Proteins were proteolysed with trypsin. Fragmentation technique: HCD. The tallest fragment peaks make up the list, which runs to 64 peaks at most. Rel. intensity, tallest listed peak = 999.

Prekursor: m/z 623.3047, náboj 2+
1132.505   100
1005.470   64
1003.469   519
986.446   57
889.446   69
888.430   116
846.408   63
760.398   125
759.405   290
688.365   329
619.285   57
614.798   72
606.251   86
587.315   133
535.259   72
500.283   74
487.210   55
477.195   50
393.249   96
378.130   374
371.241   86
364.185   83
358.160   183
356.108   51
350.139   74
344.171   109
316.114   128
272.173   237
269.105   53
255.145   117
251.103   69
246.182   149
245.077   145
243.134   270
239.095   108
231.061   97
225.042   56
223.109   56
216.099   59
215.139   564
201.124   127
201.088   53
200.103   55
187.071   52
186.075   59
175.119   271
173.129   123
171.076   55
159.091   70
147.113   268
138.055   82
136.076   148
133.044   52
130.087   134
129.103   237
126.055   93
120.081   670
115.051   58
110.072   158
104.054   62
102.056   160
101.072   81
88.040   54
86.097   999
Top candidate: LEDEATSEVPR (confidence 99%)
Formula: C51H84N14O22 | Calculated monoisotopic mass: 1244.5885 Da | Precursor mass error: +5.1 ppm | Explained intensity: 52% | Cleavages seen: 10 of 10 | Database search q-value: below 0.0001 | Stretches of unproven order: none
Identified fragments: 86.097 is immonium L/I | 88.040 is immonium D | 102.056 is immonium E | 175.119 is y1 | 201.088 is EA internal | 215.139 is a2 | 243.134 is b2 | 245.077 is ED internal | 255.145 is y2-NH3 | 272.173 is y2 | 316.114 is DEA internal | 358.160 is b3 | 371.241 is y3 | 487.210 is b4 | 500.283 is y4 | 587.315 is y5 | 614.798 is precursor-NH3++ | 688.365 is y6 | 759.405 is y7 | 888.430 is y8 | 986.446 is y9-NH3 | 1003.469 is y9 | 1132.505 is y10